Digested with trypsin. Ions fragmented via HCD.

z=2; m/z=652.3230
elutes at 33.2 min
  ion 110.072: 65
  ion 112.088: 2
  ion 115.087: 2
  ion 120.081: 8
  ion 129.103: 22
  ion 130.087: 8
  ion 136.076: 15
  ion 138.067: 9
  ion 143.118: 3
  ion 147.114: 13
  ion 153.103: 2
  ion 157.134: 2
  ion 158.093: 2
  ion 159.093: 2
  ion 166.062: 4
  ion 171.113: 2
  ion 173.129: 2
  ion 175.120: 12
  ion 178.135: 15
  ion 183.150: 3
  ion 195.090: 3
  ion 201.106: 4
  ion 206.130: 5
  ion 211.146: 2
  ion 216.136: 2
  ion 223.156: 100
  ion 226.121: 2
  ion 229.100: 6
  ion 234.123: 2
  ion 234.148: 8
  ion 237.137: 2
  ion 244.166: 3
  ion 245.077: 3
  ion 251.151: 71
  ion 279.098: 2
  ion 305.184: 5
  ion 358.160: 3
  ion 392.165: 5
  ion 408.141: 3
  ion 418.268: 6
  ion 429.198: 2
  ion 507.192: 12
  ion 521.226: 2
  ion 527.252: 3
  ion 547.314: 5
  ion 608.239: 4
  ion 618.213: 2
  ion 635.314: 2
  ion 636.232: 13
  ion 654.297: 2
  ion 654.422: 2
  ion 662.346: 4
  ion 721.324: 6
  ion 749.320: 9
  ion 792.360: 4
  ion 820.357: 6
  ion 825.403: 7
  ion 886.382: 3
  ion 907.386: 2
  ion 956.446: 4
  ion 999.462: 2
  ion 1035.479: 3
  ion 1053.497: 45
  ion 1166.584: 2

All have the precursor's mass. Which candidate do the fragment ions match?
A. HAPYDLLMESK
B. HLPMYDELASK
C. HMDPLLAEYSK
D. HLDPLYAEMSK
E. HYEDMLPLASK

Best fit: B
For the b and y ions, the match counts are 3 for A, 14 for B, 3 for C, 6 for D and 7 for E.

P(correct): 0.99
Assignments:
imm H: 110.072
y1-H2O: 129.103
y1-NH3: 130.087
imm Y: 136.076
y1: 147.114
LP-CO internal: 183.150
PM-CO internal: 201.106
LP internal: 211.146
y2-H2O: 216.136
a2: 223.156
PM internal: 229.100
y2: 234.148
DE internal: 245.077
b2: 251.151
YD internal: 279.098
y3: 305.184
PMY internal: 392.165
YDE internal: 408.141
y4: 418.268
DELA internal: 429.198
PMYD internal: 507.192
YDEL internal: 521.226
y9^2+: 527.252
y5: 547.314
PMYDE internal: 636.232
y6: 662.346
PMYDEL internal: 749.320
y7: 825.403
b7: 886.382
y8: 956.446
b8: 999.462
y9-H2O: 1035.479
y9: 1053.497
y10: 1166.584